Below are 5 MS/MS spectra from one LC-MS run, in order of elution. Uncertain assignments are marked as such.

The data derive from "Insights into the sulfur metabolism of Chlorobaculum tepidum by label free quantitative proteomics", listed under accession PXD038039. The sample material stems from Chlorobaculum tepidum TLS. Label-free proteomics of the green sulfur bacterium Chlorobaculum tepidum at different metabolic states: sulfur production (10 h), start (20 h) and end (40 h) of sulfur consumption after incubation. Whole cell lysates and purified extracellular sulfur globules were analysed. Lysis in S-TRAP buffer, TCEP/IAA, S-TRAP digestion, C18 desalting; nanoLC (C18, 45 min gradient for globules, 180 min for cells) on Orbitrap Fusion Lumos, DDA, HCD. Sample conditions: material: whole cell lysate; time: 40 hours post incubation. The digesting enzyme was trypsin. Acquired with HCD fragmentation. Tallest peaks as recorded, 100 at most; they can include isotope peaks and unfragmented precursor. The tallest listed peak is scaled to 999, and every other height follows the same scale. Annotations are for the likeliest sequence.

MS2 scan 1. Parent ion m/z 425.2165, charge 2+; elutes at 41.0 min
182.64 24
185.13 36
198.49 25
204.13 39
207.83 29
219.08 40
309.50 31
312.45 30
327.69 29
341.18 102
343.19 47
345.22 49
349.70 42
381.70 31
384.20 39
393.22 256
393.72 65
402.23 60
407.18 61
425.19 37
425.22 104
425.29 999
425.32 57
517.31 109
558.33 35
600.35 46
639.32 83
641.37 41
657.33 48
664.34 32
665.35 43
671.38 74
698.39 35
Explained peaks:
345.22 y(3)
393.22 precursor-CH4SO²⁺
393.72 precursor-CH4SO²⁺+i
425.22 precursor²⁺
517.31 y(5)
600.35 y(6)-CH4SO
664.34 y(6)
Proposed sequence: GQM[Oxidation]ATIGR (leaning, 75%); alternatively other (doubtful, 25%)

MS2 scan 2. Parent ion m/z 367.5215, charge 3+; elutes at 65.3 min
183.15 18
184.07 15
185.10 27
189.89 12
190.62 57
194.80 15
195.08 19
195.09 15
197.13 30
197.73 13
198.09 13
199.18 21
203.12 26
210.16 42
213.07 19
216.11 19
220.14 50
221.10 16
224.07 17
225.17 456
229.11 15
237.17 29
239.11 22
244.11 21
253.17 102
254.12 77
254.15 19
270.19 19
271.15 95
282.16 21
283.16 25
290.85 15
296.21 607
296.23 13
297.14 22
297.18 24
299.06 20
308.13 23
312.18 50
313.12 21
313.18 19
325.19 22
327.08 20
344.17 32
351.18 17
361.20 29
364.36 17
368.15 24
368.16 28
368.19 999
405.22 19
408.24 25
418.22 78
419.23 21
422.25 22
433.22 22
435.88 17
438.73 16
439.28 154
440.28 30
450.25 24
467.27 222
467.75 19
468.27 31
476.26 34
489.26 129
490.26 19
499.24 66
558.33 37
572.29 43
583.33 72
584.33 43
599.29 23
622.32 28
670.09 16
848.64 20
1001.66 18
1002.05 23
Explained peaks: no ion series assigned
Proposed sequence: unidentified

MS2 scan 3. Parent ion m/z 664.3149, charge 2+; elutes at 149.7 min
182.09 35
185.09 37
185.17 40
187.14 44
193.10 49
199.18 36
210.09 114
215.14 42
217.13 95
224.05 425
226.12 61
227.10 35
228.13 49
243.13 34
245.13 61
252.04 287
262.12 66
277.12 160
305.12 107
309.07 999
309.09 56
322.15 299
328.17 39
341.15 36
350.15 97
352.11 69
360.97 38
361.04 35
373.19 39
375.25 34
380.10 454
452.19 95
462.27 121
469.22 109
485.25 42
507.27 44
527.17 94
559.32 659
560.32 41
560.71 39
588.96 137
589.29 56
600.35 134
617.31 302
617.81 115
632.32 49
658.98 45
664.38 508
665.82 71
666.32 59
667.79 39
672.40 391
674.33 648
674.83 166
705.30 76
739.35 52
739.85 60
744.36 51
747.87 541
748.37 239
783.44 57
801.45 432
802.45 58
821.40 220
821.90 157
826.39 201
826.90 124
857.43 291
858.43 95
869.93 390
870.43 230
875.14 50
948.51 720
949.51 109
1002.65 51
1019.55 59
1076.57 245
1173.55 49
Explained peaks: no ion series assigned
Proposed sequence: no confident match

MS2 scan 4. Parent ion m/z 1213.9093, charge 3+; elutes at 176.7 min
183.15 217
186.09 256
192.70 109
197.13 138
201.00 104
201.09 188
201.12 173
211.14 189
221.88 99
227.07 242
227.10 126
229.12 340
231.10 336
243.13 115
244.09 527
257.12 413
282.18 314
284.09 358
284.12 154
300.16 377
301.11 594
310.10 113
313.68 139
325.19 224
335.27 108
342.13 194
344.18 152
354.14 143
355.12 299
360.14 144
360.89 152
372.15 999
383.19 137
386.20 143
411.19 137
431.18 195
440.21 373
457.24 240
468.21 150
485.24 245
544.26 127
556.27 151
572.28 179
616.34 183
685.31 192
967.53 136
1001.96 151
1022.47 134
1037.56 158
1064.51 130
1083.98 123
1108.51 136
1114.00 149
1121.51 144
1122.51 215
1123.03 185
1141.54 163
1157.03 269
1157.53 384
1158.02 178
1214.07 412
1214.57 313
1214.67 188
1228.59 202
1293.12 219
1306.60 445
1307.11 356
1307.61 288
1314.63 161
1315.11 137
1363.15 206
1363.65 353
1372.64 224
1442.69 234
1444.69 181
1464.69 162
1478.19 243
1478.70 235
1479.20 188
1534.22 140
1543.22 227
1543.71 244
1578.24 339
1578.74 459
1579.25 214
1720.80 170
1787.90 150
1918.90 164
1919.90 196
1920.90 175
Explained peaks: no ion series assigned
Proposed sequence: not identified

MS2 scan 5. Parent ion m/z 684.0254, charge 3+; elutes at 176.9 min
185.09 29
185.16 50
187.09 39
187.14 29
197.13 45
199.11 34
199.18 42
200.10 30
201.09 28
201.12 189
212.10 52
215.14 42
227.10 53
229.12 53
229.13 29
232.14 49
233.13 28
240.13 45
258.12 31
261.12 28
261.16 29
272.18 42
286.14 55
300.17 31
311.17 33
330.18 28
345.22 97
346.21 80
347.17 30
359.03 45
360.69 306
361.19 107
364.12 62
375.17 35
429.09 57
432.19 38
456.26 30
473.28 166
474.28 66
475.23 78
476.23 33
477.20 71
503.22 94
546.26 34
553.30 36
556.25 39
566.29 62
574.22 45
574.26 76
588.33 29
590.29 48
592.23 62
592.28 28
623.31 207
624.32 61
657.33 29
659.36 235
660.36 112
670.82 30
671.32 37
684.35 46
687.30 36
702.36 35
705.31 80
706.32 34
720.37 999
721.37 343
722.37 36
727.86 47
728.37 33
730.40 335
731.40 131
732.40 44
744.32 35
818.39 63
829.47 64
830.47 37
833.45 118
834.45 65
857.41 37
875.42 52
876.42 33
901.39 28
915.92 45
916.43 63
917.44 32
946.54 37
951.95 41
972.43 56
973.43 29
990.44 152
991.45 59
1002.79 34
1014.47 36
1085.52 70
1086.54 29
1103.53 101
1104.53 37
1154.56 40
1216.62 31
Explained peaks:
200.10 int(GAA)
201.12 a(2)
212.10 int(PGG)
229.12 b(2)
261.12 int(M[Oxidation]I)
286.14 int(LDG)
346.21 y(4)
360.69 y(8)²⁺
361.19 y(8)²⁺+i
364.12 int(DTM[Oxidation])
375.17 int(PGGY)
432.19 int(PGGYG)
477.20 int(IDTM[Oxidation])
503.22 int(PGGYGA)
566.29 y(6)
574.22 b(5)-H2O
592.23 b(5)
623.31 y(7)
624.32 y(7)+i
687.30 b(6)-H2O
705.31 b(6)
706.32 b(6)+i
720.37 y(8)
721.37 y(8)+i
722.37 y(8)+2i
818.39 b(7)
833.45 y(9)
834.45 y(9)+i
946.54 y(10)
972.43 b(9)-H2O
973.43 b(9)-H2O+i
990.44 b(9)
991.45 b(9)+i
1085.52 b(10)-H2O
1103.53 b(10)
1104.53 b(10)+i
1216.62 b(11)
Proposed sequence: DIDTM[Oxidation]ILDGLIIPGGYGAAK picked at isotope +1 (fairly confident, 90%)
Modifications: oxidation on M5 | Molecular formula: C91H149N21O30S | Cleavages seen: 11 of 19
Likely co-fragmented peptide: AAFDQHKNELWLFDDAVAWQLGR (4+, m/z 683.34): y(2) 232.14, y(3) 345.22, y(4) 473.28, y(5) 659.36, y(6) 730.40, y(7) 829.47, b(10) 1154.56